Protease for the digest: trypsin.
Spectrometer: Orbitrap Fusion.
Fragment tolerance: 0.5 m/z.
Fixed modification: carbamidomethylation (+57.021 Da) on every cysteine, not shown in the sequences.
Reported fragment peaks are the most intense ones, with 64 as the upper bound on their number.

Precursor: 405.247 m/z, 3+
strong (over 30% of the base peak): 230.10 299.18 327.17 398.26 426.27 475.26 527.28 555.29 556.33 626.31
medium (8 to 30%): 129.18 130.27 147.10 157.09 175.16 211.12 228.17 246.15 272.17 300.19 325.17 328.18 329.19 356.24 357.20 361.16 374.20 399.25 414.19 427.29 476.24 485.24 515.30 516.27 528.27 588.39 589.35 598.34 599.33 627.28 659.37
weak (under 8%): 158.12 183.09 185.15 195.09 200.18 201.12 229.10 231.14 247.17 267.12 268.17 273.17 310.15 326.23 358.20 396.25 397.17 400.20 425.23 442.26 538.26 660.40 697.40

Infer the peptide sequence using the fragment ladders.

Precursor: m/z 405.247; charge: 3+; neutral mass: 1212.719 Da.

The y series is read from the C-terminus and starts from water plus a proton (19.018):
y1 147.10: +128.08 = K/Q
y2 246.15: +99.05 = V
y3 374.20: +128.05 = K/Q
y4 475.26: +101.06 = T
y5 588.39: +113.13 = L/I
y6 659.37: +70.98 = A
Gap from the last y ion to MH+: 554.36 = a stretch that the mass alone does not identify

b series, read from the N-terminus, beginning at a proton (1.007):
b2 228.17: +227.16 = a gap that fits A + R, or K/Q + V, or L/I + N (order open)
b3 327.17: +99.00 = V
b4 426.27: +99.10 = V
b5 555.29: +129.02 = E
b6 626.31: +71.02 = A

Reading, N- to C-terminus: <gap 227.16>VVEALT(K/Q)V(K/Q) (unresolved stretches are given as masses). Leu and Ile weigh the same, so both are written L.

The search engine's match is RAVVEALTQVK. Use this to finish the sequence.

227.16: RA, 227.138 by calculation
The whole peptide comes to 1212.719 Da, against 1212.719 measured.

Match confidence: almost certain, 99%
Identified fragments:
m/z 147.10: y1
m/z 246.15: y2
m/z 374.20: y3
m/z 475.26: y4
m/z 588.39: y5
m/z 659.37: y6
m/z 228.17: b2
m/z 327.17: b3
m/z 426.27: b4
m/z 555.29: b5
m/z 626.31: b6
m/z 356.24: y3-H2O
m/z 357.20: y3-NH3
m/z 211.12: b2-NH3
m/z 310.15: b3-NH3
m/z 538.26: b5-NH3
m/z 361.16: b7-H2O^2
m/z 200.18: a2
m/z 299.18: a3
m/z 398.26: a4
m/z 358.20: y3-NH3+i
m/z 427.29: b4+i
m/z 476.24: y4+i
m/z 556.33: b5+i
m/z 627.28: b6+i
m/z 660.40: y6+i